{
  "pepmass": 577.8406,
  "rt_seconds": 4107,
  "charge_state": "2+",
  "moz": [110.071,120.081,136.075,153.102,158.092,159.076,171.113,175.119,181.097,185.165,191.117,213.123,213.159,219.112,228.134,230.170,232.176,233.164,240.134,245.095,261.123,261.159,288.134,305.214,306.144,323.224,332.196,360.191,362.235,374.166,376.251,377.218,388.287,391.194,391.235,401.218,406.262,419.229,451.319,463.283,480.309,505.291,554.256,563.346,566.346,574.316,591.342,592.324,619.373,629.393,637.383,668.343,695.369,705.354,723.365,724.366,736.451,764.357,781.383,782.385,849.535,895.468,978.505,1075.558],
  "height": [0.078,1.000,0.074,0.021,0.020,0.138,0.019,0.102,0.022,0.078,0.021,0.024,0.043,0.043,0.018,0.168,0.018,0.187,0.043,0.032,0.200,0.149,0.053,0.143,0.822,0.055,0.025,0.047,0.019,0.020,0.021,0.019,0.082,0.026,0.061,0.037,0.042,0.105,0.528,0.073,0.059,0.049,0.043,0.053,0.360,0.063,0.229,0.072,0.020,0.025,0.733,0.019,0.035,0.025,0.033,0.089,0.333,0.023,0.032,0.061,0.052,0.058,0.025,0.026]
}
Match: AVFTVDAK(+304.21)
Confidence: good
Other possibilities: AVFTVADK(+304.21) (speculative)
Two adjacent residues could be the other way round.
Modified residues: a TMTpro tag on K8; Molecular formula: C47[13C]7H88N10[15N]2O15; Calculated monoisotopic mass: 1153.6668 Da; Error: -0.1 ppm; Protein: PAS domain-containing serine/threonine-protein kinase (Pask, Q8CEE6); Protein positions: 131-138
Matched peaks for the first candidate: [(451.319, "y1"), (637.383, "y3"), (736.451, "y4"), (171.113, "b2"), (419.229, "b4"), (619.373, "y3-H2O"), (153.102, "b2-H2O"), (401.218, "b4-H2O"), (391.235, "a4"), (120.081, "imm F"), (305.214, "cleaved tag")]

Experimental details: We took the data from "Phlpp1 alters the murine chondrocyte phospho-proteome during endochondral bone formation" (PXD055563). Biological source: Mus musculus. Protease used: trypsin. Measured on Orbitrap Fusion Lumos.